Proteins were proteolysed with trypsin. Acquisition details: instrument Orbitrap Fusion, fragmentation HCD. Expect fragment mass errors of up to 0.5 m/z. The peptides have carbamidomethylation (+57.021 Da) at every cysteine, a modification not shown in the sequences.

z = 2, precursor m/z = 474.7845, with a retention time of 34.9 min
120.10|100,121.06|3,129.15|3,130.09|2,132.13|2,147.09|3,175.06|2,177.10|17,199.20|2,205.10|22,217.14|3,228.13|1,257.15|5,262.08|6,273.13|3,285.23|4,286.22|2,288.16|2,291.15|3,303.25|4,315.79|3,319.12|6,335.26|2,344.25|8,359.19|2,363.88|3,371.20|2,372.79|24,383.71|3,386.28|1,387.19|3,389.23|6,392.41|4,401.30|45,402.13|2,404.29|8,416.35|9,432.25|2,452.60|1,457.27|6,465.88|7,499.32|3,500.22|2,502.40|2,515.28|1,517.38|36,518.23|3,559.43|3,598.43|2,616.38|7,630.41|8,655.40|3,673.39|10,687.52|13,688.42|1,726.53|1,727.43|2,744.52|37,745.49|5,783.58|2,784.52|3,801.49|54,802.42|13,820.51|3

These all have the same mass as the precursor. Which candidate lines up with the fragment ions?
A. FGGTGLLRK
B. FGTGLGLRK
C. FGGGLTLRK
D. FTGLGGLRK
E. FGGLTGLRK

C - FGGGLTLRK.

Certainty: confident, 99%
Peak labels:
mz,ion
129.15,y1-H2O
147.09,y1
177.10,a2
205.10,b2
262.08,b3
285.23,y2-H2O
291.15,a4
303.25,y2
319.12,b4
344.25,y6 2+
372.79,y7 2+
401.30,y8 2+
416.35,y3
432.25,b5
499.32,y4-H2O
515.28,b6-H2O
517.38,y4
518.23,y4 isotope
630.41,y5
687.52,y6
688.42,y6 isotope
727.43,y7-NH3
744.52,y7
745.49,y7 isotope
801.49,y8